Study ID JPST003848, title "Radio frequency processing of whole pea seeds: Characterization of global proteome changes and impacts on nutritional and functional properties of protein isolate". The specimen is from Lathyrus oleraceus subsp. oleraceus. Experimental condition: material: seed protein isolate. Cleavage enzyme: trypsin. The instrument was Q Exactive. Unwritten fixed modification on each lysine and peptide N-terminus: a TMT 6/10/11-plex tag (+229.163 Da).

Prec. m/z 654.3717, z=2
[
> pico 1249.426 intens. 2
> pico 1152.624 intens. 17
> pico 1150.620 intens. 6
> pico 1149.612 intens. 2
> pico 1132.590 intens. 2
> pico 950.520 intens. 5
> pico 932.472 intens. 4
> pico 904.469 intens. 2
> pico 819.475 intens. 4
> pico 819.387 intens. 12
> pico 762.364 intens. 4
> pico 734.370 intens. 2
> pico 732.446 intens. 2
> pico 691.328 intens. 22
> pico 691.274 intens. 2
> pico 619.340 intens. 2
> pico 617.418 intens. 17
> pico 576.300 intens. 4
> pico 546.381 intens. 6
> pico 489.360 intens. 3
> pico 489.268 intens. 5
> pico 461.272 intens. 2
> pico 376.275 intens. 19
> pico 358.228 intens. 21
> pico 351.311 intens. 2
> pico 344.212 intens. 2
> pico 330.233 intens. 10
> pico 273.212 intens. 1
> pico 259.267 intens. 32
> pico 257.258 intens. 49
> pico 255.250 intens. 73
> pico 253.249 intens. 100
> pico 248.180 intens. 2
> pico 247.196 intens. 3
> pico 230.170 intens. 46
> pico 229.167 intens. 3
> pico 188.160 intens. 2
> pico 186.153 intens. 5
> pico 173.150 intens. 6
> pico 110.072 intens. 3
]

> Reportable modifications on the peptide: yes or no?
Modifications to report: none.

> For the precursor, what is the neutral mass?
Using (m/z − 1.00728) × 2, the mass is 1306.729 Da.

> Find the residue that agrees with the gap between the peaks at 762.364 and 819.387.
Observed 57.023, residue mass 57.021, matched to glycine (G).

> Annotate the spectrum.
| m/z | ion |
|---|---|
| 376.275 | y1 +K |
| 489.360 | y2 +I |
| 546.381 | y3 +G |
| 617.418 | y4 +A |
| 732.446 | y5 +D |
| 819.475 | y6 +S |
| 950.520 | y7 +M |
| 358.228 | b1 +Q |
| 489.268 | b2 +M |
| 576.300 | b3 +S |
| 691.328 | b4 +D |
| 762.364 | b5 +A |
| 819.387 | b6 +G |
| 932.472 | b7 +I |
| 330.233 | a1 |
| 461.272 | a2 |
| 734.370 | a5 |
| 904.469 | a7 |
| 230.170 | intact tag |

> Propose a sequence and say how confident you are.
1. QMSDAGIK, 0.99

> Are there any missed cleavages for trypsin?
No missed cleavages.

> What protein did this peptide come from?
5-methyltetrahydropteroyltriglutamate--homocysteine S-methyltransferase (KIW84_032937, A0A068LJH6, Pisum sativum), residues 48 to 55.

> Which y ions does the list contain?
y1, y2, y3, y4, y5, y6 and y7.

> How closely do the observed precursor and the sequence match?
Against the calculated m/z of 654.3733, the error is -2.5 ppm.